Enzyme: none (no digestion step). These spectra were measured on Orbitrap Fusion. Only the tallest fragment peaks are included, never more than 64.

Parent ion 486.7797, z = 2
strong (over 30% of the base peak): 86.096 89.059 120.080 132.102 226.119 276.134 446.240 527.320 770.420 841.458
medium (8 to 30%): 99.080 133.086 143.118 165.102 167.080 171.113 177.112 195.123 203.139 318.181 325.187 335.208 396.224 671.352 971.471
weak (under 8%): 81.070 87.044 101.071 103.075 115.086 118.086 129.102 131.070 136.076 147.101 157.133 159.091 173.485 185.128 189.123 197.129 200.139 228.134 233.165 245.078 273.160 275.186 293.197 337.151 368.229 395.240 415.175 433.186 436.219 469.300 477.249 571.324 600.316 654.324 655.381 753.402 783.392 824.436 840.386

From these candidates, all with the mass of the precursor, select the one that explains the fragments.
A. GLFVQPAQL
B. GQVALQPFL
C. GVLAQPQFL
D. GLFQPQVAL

Pick D, GLFQPQVAL. Matches among the b and y ions: 5 for A, 2 for B, 2 for C and 10 for D.

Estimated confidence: 99%
What each peak is: y5+ 527.320, Imm-F 120.080, Imm-L/I 86.096, internal-FQ 276.134, b8+ 841.458, b7+ 770.420, internal-QP 226.119, y1+ 132.102, b4+ 446.240, internal-PQV 325.187, a2+ 143.118, y2+ 203.139, b6+ 671.352, b3+ 318.181, b2+ 171.113, internal-PQVA 396.224, Imm-Q 101.071, internal-QV-CO 200.139, internal-QV 228.134, y6+ 655.381, b6-NH3+ 654.324, y2-H2O+ 185.128, b8-NH3+ 824.436